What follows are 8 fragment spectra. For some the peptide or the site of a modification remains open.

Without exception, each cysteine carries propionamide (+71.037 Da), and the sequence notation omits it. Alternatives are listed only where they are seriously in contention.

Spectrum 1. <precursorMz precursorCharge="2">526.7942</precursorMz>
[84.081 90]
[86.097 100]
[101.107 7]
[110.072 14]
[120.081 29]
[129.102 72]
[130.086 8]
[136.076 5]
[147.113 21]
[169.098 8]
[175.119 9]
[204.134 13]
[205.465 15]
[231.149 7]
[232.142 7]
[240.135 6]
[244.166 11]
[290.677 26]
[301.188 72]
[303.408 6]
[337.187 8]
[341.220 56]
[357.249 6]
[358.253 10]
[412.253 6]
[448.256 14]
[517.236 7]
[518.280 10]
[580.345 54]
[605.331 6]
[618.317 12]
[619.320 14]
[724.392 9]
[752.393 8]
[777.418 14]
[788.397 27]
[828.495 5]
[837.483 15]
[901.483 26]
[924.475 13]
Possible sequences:
1) KFESLFPGK	0.99
Formula: C51H77N11O13
Annotated peaks: [(84.081, "immonium K-NH3"), (86.097, "immonium L/I"), (101.107, "a1"), (120.081, "immonium F"), (129.102, "y1-H2O"), (130.086, "y1-NH3"), (147.113, "y1"), (204.134, "y2"), (301.188, "y3"), (448.256, "y4"), (518.280, "prec-NH3++"), (605.331, "b5"), (752.393, "b6"), (777.418, "y7"), (924.475, "y8")]

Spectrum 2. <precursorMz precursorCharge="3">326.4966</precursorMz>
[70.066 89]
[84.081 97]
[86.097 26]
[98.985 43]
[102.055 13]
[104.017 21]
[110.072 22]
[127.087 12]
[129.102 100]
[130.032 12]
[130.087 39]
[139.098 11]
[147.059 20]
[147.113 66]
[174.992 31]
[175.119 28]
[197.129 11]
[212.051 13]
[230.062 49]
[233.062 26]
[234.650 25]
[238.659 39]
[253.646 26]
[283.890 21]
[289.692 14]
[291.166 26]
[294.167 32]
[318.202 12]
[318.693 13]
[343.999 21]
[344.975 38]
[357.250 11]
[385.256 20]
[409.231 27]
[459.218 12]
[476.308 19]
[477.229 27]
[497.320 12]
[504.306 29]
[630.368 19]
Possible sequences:
1) KTPCGEGSK	0.90
Formula: C39H68N12O15S
Annotated peaks: [(70.066, "immonium P"), (84.081, "immonium K-NH3"), (102.055, "immonium E"), (129.102, "y1-H2O"), (130.087, "y1-NH3"), (147.113, "y1"), (291.166, "y3"), (459.218, "y5-H2O"), (477.229, "y5")]

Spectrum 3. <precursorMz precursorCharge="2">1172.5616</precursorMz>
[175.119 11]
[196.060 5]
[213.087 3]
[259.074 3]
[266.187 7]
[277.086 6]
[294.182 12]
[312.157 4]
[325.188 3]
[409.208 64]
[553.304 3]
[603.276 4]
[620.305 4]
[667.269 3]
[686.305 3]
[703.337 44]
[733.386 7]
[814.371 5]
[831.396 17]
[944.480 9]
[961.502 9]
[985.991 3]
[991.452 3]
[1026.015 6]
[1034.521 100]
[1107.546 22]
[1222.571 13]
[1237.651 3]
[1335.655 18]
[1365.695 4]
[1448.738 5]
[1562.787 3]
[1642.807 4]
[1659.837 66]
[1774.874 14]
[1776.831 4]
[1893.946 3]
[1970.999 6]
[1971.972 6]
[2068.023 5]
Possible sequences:
1) EM[+15.9949]PPVDPNILDYIQPSTQDR	0.99
Formula: C101H158N26O36S
Annotated peaks: [(175.119, "y1"), (213.087, "b2-CH4SO"), (259.074, "b2-H2O"), (277.086, "b2"), (294.182, "internal-PPV"), (312.157, "internal-PVD"), (325.188, "internal-PNI"), (409.208, "internal-PPVD"), (603.276, "y10-NH3++"), (620.305, "internal-PPVDPN"), (667.269, "b6-H2O"), (686.305, "y6-NH3"), (703.337, "y6"), (814.371, "y7-NH3"), (831.396, "y7"), (944.480, "y8"), (985.991, "y17++"), (991.452, "b9-H2O"), (1026.015, "y18-NH3++"), (1034.521, "y18++"), (1107.546, "y9"), (1222.571, "y10"), (1335.655, "y11"), (1448.738, "y12"), (1562.787, "y13"), (1642.807, "y14-NH3"), (1659.837, "y14"), (1774.874, "y15"), (1970.999, "y17"), (2068.023, "y18")]

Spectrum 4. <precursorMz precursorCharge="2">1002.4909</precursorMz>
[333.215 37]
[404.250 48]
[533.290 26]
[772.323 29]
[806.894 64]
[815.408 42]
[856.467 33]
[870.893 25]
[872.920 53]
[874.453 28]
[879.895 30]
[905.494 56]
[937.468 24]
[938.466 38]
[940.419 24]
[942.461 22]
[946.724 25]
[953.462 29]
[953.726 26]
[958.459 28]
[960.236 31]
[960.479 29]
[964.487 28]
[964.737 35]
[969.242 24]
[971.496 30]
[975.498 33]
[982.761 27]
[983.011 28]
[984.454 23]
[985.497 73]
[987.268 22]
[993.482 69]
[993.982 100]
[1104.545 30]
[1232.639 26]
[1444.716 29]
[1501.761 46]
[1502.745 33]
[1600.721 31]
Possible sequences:
1) MKDQGPDKENSGAIEASVK	0.99
Formula: C82H138N24O32S
Annotated peaks: [(333.215, "y3"), (404.250, "y4"), (533.290, "y5"), (772.323, "b7"), (806.894, "y16-NH3++"), (815.408, "y16++"), (870.893, "b17-H2O++"), (872.920, "y17++"), (879.895, "b17++"), (975.498, "y10"), (993.482, "prec-H2O++"), (993.982, "prec-NH3++"), (1104.545, "y11"), (1232.639, "y12"), (1444.716, "y14"), (1501.761, "y15"), (1600.721, "b15")]

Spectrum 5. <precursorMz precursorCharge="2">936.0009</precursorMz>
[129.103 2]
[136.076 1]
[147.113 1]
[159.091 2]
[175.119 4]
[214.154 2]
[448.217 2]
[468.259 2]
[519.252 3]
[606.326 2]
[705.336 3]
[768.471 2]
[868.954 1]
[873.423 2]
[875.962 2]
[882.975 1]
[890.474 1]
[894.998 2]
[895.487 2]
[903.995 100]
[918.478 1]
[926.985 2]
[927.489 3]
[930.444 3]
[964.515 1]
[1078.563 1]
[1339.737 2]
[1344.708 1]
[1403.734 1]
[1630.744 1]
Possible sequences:
1) [-17.0265]-QISRPSAAGINLM[+15.9949]IGSTR	0.60
Annotated peaks: [(175.119, "y1"), (468.259, "b4"), (903.995, "prec-CH4SO++"), (926.985, "prec-H2O++"), (927.489, "prec-NH3++"), (964.515, "b10"), (1078.563, "b11"), (1339.737, "y14-CH4SO"), (1403.734, "y14")]

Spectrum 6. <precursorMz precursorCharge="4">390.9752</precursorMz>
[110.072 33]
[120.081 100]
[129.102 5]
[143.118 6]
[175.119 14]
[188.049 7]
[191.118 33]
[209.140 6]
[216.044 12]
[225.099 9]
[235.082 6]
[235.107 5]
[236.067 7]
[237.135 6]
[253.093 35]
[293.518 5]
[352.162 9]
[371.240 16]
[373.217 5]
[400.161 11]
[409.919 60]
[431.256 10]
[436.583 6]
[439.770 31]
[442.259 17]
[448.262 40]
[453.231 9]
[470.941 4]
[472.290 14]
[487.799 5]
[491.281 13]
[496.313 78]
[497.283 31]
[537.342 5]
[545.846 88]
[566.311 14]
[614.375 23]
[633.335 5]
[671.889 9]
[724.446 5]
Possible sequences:
1) AFDHVLHLRPLSR	0.99
Formula: C71H113N23O17
Annotated peaks: [(110.072, "immonium H"), (120.081, "immonium F"), (175.119, "y1"), (191.118, "a2"), (209.140, "internal-HV-CO"), (225.099, "internal-DH-CO"), (237.135, "internal-HV"), (253.093, "internal-DH"), (293.518, "y7+++"), (352.162, "internal-DHV"), (371.240, "y6++"), (373.217, "y12++++"), (400.161, "internal-FDH"), (409.919, "y10+++"), (431.256, "y7-NH3++"), (439.770, "y7++"), (448.262, "y11+++"), (472.290, "y4"), (487.799, "y8-NH3++"), (496.313, "y8++"), (497.283, "y12+++"), (545.846, "y9++"), (614.375, "y10++"), (671.889, "y11++"), (724.446, "y6-NH3")]

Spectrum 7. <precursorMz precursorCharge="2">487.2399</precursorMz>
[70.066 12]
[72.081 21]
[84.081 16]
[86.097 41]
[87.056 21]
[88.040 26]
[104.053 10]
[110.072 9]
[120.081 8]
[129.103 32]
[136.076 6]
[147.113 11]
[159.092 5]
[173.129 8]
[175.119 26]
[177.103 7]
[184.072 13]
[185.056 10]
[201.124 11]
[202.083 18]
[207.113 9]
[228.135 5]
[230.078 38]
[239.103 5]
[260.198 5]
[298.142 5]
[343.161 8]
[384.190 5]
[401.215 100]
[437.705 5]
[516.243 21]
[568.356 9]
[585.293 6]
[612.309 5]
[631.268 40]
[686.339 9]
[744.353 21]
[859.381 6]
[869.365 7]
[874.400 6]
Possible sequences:
1) VGMTVHCR	0.95
Formula: C39H68N14O11S2
Annotated peaks: [(72.081, "immonium V"), (104.053, "immonium M"), (110.072, "immonium H"), (129.103, "a2"), (175.119, "y1"), (437.705, "y7++"), (585.293, "y4"), (686.339, "y5"), (874.400, "y7")]

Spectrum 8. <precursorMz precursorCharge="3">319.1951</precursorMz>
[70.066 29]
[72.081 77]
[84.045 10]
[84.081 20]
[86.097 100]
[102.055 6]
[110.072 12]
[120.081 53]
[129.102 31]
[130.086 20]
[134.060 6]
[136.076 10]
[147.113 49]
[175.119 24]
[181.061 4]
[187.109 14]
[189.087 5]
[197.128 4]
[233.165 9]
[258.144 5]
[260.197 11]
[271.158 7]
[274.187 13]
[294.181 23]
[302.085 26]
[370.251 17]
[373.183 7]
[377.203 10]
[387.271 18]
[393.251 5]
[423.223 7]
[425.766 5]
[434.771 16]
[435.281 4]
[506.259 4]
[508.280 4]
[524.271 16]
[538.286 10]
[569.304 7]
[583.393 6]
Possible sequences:
1) SERPVLVR	0.99
Formula: C41H74N14O12
Annotated peaks: [(70.066, "immonium P"), (72.081, "immonium V"), (84.045, "immonium E-H2O"), (86.097, "immonium L/I"), (102.055, "immonium E"), (175.119, "y1"), (189.087, "a2"), (197.128, "internal-PV"), (274.187, "y2"), (370.251, "y6++"), (373.183, "b3"), (387.271, "y3"), (425.766, "y7-H2O++"), (434.771, "y7++"), (569.304, "b5"), (583.393, "y5")]

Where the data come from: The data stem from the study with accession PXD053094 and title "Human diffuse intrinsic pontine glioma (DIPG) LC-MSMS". Organism: Homo sapiens. Sample conditions: material: anti-Flag immunoprecipitate from whole-cell lysate; extract: Flag affinity pull-down, SDS-PAGE gel bands. For digestion, trypsin was used. Instrument used: Q Exactive HF. Fragmentation used: HCD.